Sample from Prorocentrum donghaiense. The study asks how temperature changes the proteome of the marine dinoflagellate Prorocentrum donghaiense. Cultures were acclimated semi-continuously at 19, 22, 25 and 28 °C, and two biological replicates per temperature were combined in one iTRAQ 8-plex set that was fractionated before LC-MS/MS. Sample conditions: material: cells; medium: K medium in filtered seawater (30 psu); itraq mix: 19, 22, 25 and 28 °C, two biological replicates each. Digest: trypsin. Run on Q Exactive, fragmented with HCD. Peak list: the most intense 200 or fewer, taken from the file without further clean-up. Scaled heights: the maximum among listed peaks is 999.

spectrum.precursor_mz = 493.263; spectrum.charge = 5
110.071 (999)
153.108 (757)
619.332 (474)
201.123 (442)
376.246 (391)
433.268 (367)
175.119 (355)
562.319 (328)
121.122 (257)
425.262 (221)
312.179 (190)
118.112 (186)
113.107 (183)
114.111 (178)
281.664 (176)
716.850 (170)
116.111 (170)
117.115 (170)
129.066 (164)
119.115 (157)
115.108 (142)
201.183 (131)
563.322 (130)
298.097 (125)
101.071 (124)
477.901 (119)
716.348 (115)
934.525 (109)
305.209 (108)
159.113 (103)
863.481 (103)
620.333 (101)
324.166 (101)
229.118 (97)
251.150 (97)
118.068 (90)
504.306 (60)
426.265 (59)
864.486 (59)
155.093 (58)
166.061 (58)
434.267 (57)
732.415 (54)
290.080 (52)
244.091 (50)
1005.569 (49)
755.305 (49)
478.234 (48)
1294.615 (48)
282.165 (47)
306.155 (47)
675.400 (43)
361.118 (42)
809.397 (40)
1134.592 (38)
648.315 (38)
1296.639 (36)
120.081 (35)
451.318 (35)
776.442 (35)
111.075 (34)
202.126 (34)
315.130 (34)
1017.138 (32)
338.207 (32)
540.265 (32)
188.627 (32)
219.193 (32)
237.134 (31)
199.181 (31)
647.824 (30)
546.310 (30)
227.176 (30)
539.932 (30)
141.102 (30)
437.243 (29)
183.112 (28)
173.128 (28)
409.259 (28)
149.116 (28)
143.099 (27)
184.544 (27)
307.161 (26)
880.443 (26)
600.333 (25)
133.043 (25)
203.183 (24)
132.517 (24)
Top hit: [iTRAQ8plex]-AGADIISVHC[Carbamidomethyl]EAASTIHLHR [99%]
Explained intensity: 82%
Bonds covered: 18 of 19
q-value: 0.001
Residues whose order the peaks leave open: S7-V8
Labelled peaks: 101.071: int. GA-CO; 110.071: Imm-H; 111.075: Imm-H 13C; 113.107: reporter ion; 114.111: reporter ion; 115.108: reporter ion; 116.111: reporter ion; 117.115: reporter ion; 118.112: reporter ion; 119.115: reporter ion; 121.122: reporter ion; 129.066: int. GA; 133.043: Imm-C(cam); 173.128: int. IS-CO; 175.119: y1; 183.112: int. IS-H2O; 199.181: int. II-CO; 201.123: int. IS; 202.126: int. IS 13C; 227.176: int. II; 229.118: int. DI; 237.134: int. VH; 244.091: int. GAD; 251.150: int. IH; 281.664: y4^2+; 282.165: y4^2+ 13C; 290.080: int. C[Carbamidomethyl]E; 298.097: int. HC[Carbamidomethyl]; 305.209: tag ion; 306.155: int. SVH-H2O; 312.179: y2; 324.166: int. SVH; 338.207: y5^2+; 361.118: int. C[Carbamidomethyl]EA; 376.246: b1; 425.262: y3; 426.265: y3 13C; 433.268: b2; 434.267: b2 13C; 477.901: y12^3+; 478.234: y12^3+ 13C; 504.306: b3; 539.932: y14^3+; 540.265: y14^3+ 13C; 562.319: y4; 563.322: y4 13C; 619.332: b4; 620.333: b4 13C; 647.824: y11^2+; 675.400: y5; 716.348: y12^2+; 716.850: y12^2+ 13C; 732.415: b5; 776.442: y6; 809.397: y14^2+; 863.481: y7; 864.486: y7 13C; 934.525: y8; 1005.569: y9; 1134.592: y10; 1294.615: y11